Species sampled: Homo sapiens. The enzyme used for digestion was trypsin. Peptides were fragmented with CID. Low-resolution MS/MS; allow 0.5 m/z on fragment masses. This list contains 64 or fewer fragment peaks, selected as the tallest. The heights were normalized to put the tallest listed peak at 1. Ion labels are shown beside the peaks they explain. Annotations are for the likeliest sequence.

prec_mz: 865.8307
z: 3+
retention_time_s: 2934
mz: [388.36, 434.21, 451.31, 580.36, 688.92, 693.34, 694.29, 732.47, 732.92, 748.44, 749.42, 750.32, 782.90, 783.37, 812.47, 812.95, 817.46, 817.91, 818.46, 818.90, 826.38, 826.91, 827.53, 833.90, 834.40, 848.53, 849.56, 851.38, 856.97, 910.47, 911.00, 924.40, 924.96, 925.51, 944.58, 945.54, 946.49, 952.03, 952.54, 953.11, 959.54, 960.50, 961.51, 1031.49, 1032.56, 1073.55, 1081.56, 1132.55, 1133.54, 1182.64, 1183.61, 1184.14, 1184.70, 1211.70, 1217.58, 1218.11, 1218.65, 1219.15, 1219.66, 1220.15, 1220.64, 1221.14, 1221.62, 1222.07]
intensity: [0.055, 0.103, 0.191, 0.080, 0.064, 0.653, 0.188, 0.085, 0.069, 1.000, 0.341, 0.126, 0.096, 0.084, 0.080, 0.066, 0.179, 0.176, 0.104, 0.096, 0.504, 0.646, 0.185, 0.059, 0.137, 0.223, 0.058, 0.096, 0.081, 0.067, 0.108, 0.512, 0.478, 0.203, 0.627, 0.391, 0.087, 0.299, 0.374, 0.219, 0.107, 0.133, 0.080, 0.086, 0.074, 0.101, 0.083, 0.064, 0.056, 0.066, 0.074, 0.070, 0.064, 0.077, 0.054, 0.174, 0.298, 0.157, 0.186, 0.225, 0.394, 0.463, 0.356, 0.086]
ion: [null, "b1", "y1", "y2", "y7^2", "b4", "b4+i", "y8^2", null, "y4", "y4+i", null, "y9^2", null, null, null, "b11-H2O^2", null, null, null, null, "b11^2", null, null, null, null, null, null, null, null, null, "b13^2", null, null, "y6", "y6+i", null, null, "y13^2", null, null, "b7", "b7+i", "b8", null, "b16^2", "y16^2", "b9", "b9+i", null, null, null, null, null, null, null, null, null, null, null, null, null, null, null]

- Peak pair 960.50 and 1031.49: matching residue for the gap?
  Gap 70.99: alanine (A), residue mass 71.04.

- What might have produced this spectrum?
    (tmtpro)-EGSDGPLATSK(tmtpro)PVPAEK(tmtpro) (0.99)

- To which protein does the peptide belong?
  Signal recognition particle receptor subunit alpha (SRPRA, P08240), residues 175 to 191.

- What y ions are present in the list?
  y1, y2, y4, y6, y7, y8, y9, y13 and y16.